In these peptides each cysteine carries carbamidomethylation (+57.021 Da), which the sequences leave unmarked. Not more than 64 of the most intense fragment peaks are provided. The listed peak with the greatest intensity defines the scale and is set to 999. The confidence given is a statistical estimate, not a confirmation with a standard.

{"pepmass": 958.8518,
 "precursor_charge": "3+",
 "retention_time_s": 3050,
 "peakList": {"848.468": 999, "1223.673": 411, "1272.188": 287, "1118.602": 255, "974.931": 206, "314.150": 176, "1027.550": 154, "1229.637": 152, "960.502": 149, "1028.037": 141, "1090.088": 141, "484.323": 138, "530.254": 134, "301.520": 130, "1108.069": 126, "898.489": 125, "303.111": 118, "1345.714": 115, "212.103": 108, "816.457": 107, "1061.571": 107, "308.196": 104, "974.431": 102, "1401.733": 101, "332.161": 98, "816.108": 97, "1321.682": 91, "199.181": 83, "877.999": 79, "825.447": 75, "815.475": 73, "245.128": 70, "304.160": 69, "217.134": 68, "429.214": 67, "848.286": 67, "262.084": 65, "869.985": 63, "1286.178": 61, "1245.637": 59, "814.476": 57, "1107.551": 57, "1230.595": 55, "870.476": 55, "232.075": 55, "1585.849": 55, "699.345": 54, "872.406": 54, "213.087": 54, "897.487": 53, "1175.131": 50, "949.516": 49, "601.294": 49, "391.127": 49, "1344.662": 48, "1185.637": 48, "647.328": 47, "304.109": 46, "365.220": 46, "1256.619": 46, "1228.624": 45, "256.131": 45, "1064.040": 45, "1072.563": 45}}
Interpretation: SPFPPLGGPQTGPGTGPNPILAQRPAPPR
Conf.: 90%
Not ruled out: none
PTMs: none | Formula: C130H204N38O36 | Matched intensity: 48% | Cleavages seen: 9 of 28 | Stretches of unproven order: S1-P2, P9-T11, P13-R29
Peak annotations:
212.10 → internal GGP
304.16 → a3
308.20 → internal PPL
314.15 → b3-H2O
332.16 → b3
429.21 → b4
848.47 → y26 3+
869.99 → y17 2+
897.49 → y27 3+
898.49 → y18 2+
960.50 → b10-H2O
1061.57 → y21 2+
1090.09 → y22 2+
1118.60 → y23 2+
1175.13 → y24 2+
1223.67 → y25 2+
1272.19 → y26 2+
1345.71 → y27 2+

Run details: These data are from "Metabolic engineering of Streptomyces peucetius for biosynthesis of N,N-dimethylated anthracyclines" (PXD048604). Sampled organism(s): Streptomyces peucetius subsp. caesius. Peptides were generated by digestion with trypsin. Fragment spectra were generated by HCD and measured on Q Exactive HF.